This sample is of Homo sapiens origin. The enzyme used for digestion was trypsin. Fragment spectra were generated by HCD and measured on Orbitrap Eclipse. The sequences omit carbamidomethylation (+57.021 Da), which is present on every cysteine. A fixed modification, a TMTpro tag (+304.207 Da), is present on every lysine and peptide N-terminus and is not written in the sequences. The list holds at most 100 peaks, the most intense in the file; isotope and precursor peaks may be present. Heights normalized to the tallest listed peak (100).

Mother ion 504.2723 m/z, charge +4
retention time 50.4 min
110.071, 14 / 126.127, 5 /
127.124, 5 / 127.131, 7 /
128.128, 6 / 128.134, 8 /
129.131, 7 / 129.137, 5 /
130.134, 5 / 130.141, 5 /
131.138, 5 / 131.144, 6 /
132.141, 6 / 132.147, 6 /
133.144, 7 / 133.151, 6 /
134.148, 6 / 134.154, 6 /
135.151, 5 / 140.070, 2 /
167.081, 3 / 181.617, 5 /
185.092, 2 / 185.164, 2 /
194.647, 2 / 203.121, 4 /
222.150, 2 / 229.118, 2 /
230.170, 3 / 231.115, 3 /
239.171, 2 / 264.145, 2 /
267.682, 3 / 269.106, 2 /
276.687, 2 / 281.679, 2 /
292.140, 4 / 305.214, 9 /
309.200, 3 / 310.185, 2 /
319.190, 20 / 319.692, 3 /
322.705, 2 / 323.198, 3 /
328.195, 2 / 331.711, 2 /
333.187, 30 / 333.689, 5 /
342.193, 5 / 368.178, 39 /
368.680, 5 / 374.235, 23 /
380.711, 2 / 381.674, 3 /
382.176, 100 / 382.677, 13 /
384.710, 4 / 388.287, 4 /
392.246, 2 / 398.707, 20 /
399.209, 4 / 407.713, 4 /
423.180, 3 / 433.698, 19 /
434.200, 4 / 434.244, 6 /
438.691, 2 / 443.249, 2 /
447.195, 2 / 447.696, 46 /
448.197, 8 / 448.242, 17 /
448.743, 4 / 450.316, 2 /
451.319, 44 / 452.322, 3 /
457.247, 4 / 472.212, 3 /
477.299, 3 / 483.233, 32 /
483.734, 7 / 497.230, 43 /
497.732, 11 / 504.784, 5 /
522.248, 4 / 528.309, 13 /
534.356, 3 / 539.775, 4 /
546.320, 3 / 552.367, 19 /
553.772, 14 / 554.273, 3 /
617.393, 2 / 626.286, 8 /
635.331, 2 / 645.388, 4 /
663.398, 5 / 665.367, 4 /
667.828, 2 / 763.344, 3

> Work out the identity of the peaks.
451.319 → y1+
552.367 → y2+
276.687 → y2++
472.212 → b1+
626.286 → b3+
763.344 → b4+
382.176 → b4++
447.696 → b5++
497.230 → b6++
553.772 → b7++
667.828 → b9++
534.356 → y2-H2O+
267.682 → y2-H2O++
663.398 → y3-NH3+
331.711 → y3-H2O++
528.309 → b3-H3PO4+
665.367 → b4-H3PO4+
333.187 → b4-H3PO4++
398.707 → b5-H3PO4++
438.691 → b5-H2O++
448.242 → b6-H3PO4++
203.121 → int MV-CO
229.118 → int LD
231.115 → int MV
269.106 → int HM
292.140 → int PGH
423.180 → int PGHM
522.248 → int PGHMV
635.331 → int PGHMVI
110.071 → Imm-H
305.214 → intact tag
126.127 → reporter ion
127.124 → reporter ion
127.131 → reporter ion
128.128 → reporter ion
128.134 → reporter ion
129.131 → reporter ion
129.137 → reporter ion
130.134 → reporter ion
130.141 → reporter ion
131.138 → reporter ion
131.144 → reporter ion
132.141 → reporter ion
132.147 → reporter ion
133.144 → reporter ion
133.151 → reporter ion
134.148 → reporter ion
134.154 → reporter ion
135.151 → reporter ion
333.689 → b4-H3PO4++ isotope
382.677 → b4++ isotope
399.209 → b5-H3PO4++ isotope
448.197 → b5++ isotope
448.743 → b6-H3PO4++ isotope
452.322 → y1+ isotope
497.732 → b6++ isotope
554.273 → b7++ isotope

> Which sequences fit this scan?
S[+79.9663]PGHMVILDQTK
ID confidence: 99%

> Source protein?
SAFB-like transcription modulator (SLTM, Q9NWH9), residues 553 to 564.

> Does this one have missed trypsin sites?
Zero missed sites.

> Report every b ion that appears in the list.
b1, b3, b4, b5, b6, b7 and b9.

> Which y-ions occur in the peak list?
y1 and y2.